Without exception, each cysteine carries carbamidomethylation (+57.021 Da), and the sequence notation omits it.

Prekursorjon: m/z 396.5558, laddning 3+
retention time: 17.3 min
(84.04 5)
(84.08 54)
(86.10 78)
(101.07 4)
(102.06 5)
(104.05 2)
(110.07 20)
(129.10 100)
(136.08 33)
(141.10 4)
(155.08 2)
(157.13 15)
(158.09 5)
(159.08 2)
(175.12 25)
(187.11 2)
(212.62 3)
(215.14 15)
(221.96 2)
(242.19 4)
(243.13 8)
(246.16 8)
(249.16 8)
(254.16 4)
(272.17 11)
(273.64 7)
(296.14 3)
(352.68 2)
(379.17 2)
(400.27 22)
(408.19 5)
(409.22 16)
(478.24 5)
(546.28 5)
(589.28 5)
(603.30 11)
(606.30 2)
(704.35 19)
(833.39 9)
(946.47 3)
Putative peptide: LKLETGHYAR
Confidence in the match: 99%
PTMs: none; Mass error: -0.2 ppm; Share of listed intensity explained: 64%; Bond coverage: 8 of 9; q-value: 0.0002; Observed mass: 1186.646 Da; Order not shown by the fragments: L1-K2
Explained peaks: 84.04 = E-H2O immonium, 84.08 = K-NH3 immonium, 86.10 = L/I immonium, 102.06 = E immonium, 110.07 = H immonium, 136.08 = Y immonium, 158.09 = y1-NH3, 159.08 = internal TG, 175.12 = y1, 215.14 = internal LE-CO, 242.19 = b2, 243.13 = internal LE, 246.16 = y2, 273.64 = y4++, 296.14 = internal TGH, 352.68 = y6++, 408.19 = y7-H2O++, 409.22 = y3, 546.28 = y4, 603.30 = y5, 704.35 = y6, 833.39 = y7, 946.47 = y8

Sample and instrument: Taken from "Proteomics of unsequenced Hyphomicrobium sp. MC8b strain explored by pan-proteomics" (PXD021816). This one is from Hyphomicrobium sp. MC8b. Recorded for this sample: strain: MC8b; material: cells; medium: mineral minimal medium; time: exponential phase; genome: PRJEB40967. For digestion, trypsin was used. The data come from Q Exactive HF.